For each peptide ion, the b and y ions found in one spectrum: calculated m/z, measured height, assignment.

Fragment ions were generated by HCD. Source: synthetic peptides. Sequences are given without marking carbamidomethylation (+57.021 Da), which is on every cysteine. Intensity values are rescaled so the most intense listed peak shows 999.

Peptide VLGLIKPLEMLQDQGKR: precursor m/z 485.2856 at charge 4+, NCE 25
175.119=20 y(1)
213.160=110 b(2)
244.651=10 y(4) 2+
270.181=30 b(3)
360.235=10 y(3)
422.735=20 y(7) 2+
481.598=20 y(12) 3+
488.256=30 y(8) 2+
488.294=20 y(4)
519.292=30 y(13) 3+
556.987=20 y(14) 3+
575.994=999 y(15) 3+
603.321=50 y(5)
609.319=20 y(10) 2+
613.689=280 y(16) 3+
657.845=170 y(11) 2+
721.893=60 y(12) 2+
731.379=60 y(6)
778.435=40 y(13) 2+
844.464=20 y(7)
882.508=40 b(16) 2+

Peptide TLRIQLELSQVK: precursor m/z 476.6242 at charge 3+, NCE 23
147.113=60 y(1)
215.139=140 b(2)
246.181=60 y(2)
287.682=90 y(5) 2+
306.695=420 b(5) 2+
352.203=20 y(6) 2+
363.237=230 b(6) 2+
371.240=50 b(3)
374.240=40 y(3)
408.745=80 y(7) 2+
427.758=360 b(7) 2+
461.272=519 y(4)
484.324=110 b(4)
529.316=10 y(9) 2+
574.356=999 y(5)
607.367=759 y(10) 2+
612.383=559 b(5)
663.909=190 y(11) 2+
703.398=579 y(6)
725.467=310 b(6)
816.483=310 y(7)
854.509=200 b(7)
967.594=10 b(8)

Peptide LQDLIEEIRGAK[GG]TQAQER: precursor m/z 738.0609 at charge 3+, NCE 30
175.119=30 y(1)
242.150=130 b(2)
357.177=160 b(3)
470.261=40 b(4)
487.754=10 y(7) 2+
503.257=10 y(4)
629.834=30 y(10) 2+
631.316=10 y(5)
686.376=90 y(11) 2+
732.363=40 y(6)
750.898=110 y(12) 2+
815.419=400 y(13) 2+
871.961=380 y(14) 2+
928.503=230 y(15) 2+
986.016=999 y(16) 2+
1050.046=70 y(17) 2+
1102.560=20 y(9)

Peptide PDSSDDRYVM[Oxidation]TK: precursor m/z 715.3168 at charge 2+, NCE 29
147.113=290 y(1)
248.160=729 y(2)
395.196=609 y(3)
468.688=70 b(8) 2+
518.223=220 b(9) 2+
591.740=90 b(10) 2+
657.328=430 y(5)
773.306=999 b(7)
936.369=529 b(8)
1035.438=999 b(9)
1182.473=490 b(10)
1283.521=130 b(11)

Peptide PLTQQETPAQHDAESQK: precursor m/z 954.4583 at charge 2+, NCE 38
147.113=100 y(1)
211.144=749 b(2)
275.171=60 y(2)
312.192=490 b(3)
362.203=340 y(3)
440.250=250 b(4)
491.246=110 y(4)
555.762=50 y(10) 2+
562.283=290 y(5)
568.309=170 b(5)
606.286=40 y(11) 2+
677.310=320 y(6)
697.352=130 b(6)
798.399=50 b(7)
814.369=579 y(7)
849.390=40 y(15) 2+
942.428=140 y(8)
1013.465=110 y(9)
1110.517=999 y(10)
1211.565=250 y(11)
1340.608=100 y(12)
1468.666=40 y(13)

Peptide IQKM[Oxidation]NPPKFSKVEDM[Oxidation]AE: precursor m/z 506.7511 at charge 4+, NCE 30
148.060=999 y(1)
219.098=170 y(2)
242.150=450 b(2)
316.165=20 b(5) 2+
364.692=30 b(6) 2+
370.245=40 b(3)
413.218=10 b(7) 2+
472.267=20 b(12) 3+
477.266=50 b(8) 2+
515.282=140 b(13) 3+
517.280=40 b(4)
550.800=30 b(9) 2+
553.624=579 b(14) 3+
594.316=60 b(10) 2+
594.952=30 y(15) 3+
602.636=350 b(15) 3+
626.315=280 b(16) 3+
631.323=130 b(5)
658.363=60 b(11) 2+
707.897=60 b(12) 2+
728.376=30 b(6)
772.419=150 b(13) 2+
829.932=40 b(14) 2+

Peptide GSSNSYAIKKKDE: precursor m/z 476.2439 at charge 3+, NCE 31
145.061=170 b(2)
148.060=20 y(1)
263.087=30 y(2)
324.190=30 y(5) 2+
391.182=60 y(3)
416.250=40 y(7) 2+
497.782=110 y(8) 2+
519.277=100 y(4)
541.298=360 y(9) 2+
598.320=480 y(10) 2+
641.836=999 y(11) 2+
647.372=120 y(5)
685.352=40 y(12) 2+
760.456=60 y(6)
831.493=100 y(7)
994.557=40 y(8)

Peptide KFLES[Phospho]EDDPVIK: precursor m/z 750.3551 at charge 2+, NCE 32
147.113=490 y(1)
260.197=500 y(2)
276.171=110 b(2)
359.265=50 y(3)
389.255=100 b(3)
456.318=999 y(4)
518.297=70 b(4)
571.226=60 b(9) 2+
571.345=80 y(5)
686.372=180 y(6)
982.413=70 y(8)
1044.392=390 b(8)
1240.513=140 b(10)

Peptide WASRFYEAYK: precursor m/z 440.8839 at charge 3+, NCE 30
147.113=340 y(1)
258.124=20 b(2)
310.176=190 y(2)
381.213=120 y(3)
510.256=50 y(4)
532.264=230 y(8) 2+
567.783=999 y(9) 2+
673.319=20 y(5)
820.388=30 y(6)
1011.468=10 b(8)

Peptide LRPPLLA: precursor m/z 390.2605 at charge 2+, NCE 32
203.139=160 y(2)
232.653=30 b(4) 2+
270.192=210 b(2)
345.737=20 b(6) 2+
367.245=180 b(3)
413.276=20 y(4)
464.298=20 b(4)
510.329=70 y(5)
577.382=999 b(5)
690.466=110 b(6)

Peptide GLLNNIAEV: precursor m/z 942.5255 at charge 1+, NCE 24
284.197=30 b(3)
318.166=20 y(3)
398.240=60 b(4)
431.250=30 y(4)
512.283=290 b(5)
545.293=110 y(5)
625.367=999 b(6)
659.336=120 y(6)
696.404=450 b(7)
772.420=130 y(7)
825.446=749 b(8)

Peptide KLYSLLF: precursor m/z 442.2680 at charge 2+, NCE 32
166.086=999 y(1)
242.186=50 b(2)
279.170=90 y(2)
405.250=70 b(3)
492.282=80 b(4)
605.366=390 b(5)
718.450=120 b(6)

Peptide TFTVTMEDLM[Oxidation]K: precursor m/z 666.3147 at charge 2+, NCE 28
147.113=60 y(1)
249.123=619 b(2)
294.148=100 y(2)
350.171=320 b(3)
407.232=80 y(3)
442.199=30 y(7) 2+
449.239=40 b(4)
522.259=130 y(4)
542.257=30 y(9) 2+
550.287=30 b(5)
651.302=190 y(5)
782.342=300 y(6)
883.390=999 y(7)
982.458=340 y(8)
1083.506=749 y(9)

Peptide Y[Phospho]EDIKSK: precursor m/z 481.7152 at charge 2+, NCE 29
147.113=340 y(1)
234.145=619 y(2)
362.240=649 y(3)
373.080=779 b(2)
475.324=410 y(4)
488.106=460 b(3)
590.351=999 y(5)
601.191=110 b(4)
719.393=400 y(6)